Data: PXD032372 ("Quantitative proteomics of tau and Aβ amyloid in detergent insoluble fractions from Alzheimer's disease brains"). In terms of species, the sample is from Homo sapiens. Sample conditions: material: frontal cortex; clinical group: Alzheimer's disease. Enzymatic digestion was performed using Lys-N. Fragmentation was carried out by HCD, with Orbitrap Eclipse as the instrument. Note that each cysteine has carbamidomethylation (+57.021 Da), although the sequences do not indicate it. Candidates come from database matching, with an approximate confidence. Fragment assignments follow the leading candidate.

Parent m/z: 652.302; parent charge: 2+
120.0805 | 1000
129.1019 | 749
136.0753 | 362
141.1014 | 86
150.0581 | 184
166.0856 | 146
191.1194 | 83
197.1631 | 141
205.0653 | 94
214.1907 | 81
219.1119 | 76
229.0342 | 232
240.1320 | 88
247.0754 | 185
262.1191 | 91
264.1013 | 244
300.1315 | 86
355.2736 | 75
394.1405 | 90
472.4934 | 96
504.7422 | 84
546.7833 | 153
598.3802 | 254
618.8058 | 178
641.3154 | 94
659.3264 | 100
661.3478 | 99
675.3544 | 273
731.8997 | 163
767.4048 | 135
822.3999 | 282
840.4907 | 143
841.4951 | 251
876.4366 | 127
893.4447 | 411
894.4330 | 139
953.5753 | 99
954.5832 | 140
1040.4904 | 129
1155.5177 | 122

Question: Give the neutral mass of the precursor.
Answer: 1302.589 Da, calculated as (m/z − 1.00728) × 2.

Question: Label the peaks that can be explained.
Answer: y1 (150.0581) | y2 (264.1013) | b6 (659.3264) | b7 (822.3999) | b8 (893.4447) | b9 (1040.4904) | y2-NH3 (247.0754) | y3-NH3 (394.1405) | b6-H2O (641.3154) | AF-CO internal (191.1194) | AF internal (219.1119) | FN internal (262.1191) | imm F (120.0805) | imm Y (136.0753)

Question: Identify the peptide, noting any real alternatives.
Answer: KNSLESYAFNM, probability 99%

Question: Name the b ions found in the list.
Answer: b6, b7, b8 and b9.

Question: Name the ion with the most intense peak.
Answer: At m/z 120.0805: imm F, corresponding to the immonium ion of phenylalanine.

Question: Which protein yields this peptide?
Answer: Heat shock cognate 71 kDa protein (HSPA8, P11142), residues 539 to 549.

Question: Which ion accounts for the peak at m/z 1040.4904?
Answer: Ion: b9. m/z: 1040.4904. Corresponds to the first 9 residues (KNSLESYAF), charge 1+.